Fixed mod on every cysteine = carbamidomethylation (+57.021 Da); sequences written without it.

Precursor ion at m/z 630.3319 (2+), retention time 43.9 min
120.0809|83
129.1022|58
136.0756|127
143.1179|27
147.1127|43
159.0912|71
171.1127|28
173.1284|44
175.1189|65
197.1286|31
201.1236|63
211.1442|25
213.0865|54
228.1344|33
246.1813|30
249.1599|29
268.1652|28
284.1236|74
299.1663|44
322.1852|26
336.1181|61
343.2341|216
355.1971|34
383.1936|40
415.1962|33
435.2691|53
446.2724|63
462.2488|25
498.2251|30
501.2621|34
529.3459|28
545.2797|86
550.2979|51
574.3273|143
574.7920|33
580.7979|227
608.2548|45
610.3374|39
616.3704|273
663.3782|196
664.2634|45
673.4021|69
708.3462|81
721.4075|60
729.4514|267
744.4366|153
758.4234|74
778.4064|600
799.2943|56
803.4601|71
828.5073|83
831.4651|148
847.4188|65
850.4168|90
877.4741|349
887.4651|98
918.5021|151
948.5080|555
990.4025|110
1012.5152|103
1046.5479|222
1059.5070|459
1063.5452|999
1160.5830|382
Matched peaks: 120.0809 (imm F); 143.1179 (internal AV-CO); 171.1127 (internal AV); 175.1189 (y1); 197.1286 (b2); 213.0865 (internal PD); 284.1236 (internal PDA); 322.1852 (y2); 355.1971 (a4); 383.1936 (b4); 435.2691 (y3); 550.2979 (y4); 580.7979 (y10^2); 663.3782 (y5); 778.4064 (y6); 877.4741 (y7); 948.5080 (y8); 1063.5452 (y9); 1160.5830 (y10)
Sequences that fit:
  VPDAVDIDIFR - 0.99
Modified residues: none; Chemical formula: C57H90N14O18; Mass error: -5.2 ppm; Matched intensity: 49%; Bond coverage: 10 of 10; Measured neutral mass: 1258.649 Da; Residues the ladder does not order: none

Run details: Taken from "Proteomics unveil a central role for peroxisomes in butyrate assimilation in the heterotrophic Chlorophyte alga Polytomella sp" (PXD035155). This one is from Polytomella sp. SAG 198.80. Sample details: strain: SAG 198.80; material: cells; medium: HBP medium with butyrate (1 gC/L); time: exponential growth phase. Cleaved with trypsin. The instrument was Q Exactive HF.